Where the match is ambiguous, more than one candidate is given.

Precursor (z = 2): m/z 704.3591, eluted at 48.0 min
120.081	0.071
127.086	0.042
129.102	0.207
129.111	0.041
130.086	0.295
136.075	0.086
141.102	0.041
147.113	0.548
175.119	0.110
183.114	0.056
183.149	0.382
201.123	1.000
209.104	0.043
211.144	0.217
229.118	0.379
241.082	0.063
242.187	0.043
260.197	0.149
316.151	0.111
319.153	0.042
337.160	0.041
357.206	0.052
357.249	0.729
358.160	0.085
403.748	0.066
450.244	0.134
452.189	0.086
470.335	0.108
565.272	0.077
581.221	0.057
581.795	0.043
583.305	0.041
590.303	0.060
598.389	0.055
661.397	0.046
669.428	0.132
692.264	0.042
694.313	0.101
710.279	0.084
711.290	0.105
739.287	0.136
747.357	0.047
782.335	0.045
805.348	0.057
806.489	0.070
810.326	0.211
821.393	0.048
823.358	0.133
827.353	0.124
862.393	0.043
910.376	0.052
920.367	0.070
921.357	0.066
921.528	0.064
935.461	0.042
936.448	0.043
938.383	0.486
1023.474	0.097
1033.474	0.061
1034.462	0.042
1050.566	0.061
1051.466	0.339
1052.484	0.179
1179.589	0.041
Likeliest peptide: DLEEDHAQIPIK (high, 99%)
Modified residues: none
Elemental formula: C61H98N16O22
Precursor mass error: -0.4 ppm
Explained intensity: 76%
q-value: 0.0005
Measured neutral mass: 1406.704 Da
Marked peaks: y(1) = 147.113, y(2) = 260.197, y(3) = 357.249, y(4) = 470.335, y(5) = 598.389, y(6) = 669.428, y(7) = 806.489, y(7) 2+ = 403.748, y(9) = 1050.566, y(10) = 1179.589, y(10) 2+ = 590.303, b(2) = 229.118, b(3) = 358.160, b(6) = 739.287, b(7) = 810.326, b(8) = 938.383, b(9) = 1051.466, y(1)-H2O = 129.102, y(1)-NH3 = 130.086, y(2)-H2O = 242.187, y(10)-NH3 2+ = 581.795, b(8)-H2O = 920.367, b(8)-NH3 = 921.357, a(2) = 201.123, a(6) = 711.290, a(7) = 782.335, a(9) = 1023.474, int IP-CO = 183.149, int HA = 209.104, int IP = 211.144, int HAQ = 337.160, int HAQI = 450.244, int DHAQ = 452.189

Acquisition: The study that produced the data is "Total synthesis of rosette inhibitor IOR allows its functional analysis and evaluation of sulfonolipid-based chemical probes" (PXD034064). Enzymatic digestion was performed using trypsin.